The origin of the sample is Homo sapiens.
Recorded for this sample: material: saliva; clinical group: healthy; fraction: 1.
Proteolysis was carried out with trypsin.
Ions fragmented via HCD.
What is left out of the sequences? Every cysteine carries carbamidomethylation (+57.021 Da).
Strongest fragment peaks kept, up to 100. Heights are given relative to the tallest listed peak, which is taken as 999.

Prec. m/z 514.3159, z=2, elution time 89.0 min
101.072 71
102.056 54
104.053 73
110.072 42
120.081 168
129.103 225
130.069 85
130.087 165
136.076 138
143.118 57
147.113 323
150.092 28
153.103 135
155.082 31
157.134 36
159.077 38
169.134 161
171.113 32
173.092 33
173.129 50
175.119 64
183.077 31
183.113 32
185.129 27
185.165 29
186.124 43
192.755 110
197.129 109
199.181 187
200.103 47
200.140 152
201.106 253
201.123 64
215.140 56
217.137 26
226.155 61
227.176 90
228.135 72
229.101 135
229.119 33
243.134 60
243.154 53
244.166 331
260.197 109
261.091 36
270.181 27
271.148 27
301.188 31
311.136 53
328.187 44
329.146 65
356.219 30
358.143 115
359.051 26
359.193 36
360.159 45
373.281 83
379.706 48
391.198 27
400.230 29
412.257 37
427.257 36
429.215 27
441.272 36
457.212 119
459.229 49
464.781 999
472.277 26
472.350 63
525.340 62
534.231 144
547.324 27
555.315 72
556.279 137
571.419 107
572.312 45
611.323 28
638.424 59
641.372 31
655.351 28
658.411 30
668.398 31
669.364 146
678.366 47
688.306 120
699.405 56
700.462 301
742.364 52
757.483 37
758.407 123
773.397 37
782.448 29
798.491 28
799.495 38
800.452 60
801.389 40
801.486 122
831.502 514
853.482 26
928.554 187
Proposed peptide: VPMEVVLLK
Confidence: confident
Modified residues: none
Monoisotopic mass: 1026.6147 Da
Precursor error: +2.4 ppm
Backbone bonds with an ion: 8 of 8
From protein: Serine/threonine-protein kinase pim-1 (PIM1, P11309)
Location: 86-94
Protein's organism: Homo sapiens
Annotation: immonium E = 102.056, immonium M = 104.053, y(1)-H2O = 129.103, y(1)-NH3 = 130.087, y(1) = 147.113, a(2) = 169.134, b(2) = 197.129, y(2) = 260.197, EVV internal = 328.187, PME internal = 358.143, MEV internal = 360.159, y(3) = 373.281, a(4) = 429.215, EVVL internal = 441.272, b(4) = 457.212, MEVV internal = 459.229, y(8) 2+ = 464.781, y(4) = 472.350, b(5) = 556.279, y(5) = 571.419, b(6) = 655.351, PMEVVL internal = 669.364, y(6) = 700.462, y(7) = 831.502, y(8) = 928.554
Probably mixed in: LLEAQIATGGIIDPK, charge 3, m/z 513.63; its peaks: b(2) = 227.176, y(2) = 244.166, b(3) = 356.219, y(3) = 359.193, b(4) = 427.257, y(4) = 472.277, b(5) = 555.315, b(6) = 668.398, y(7) = 699.405, y(8) = 800.452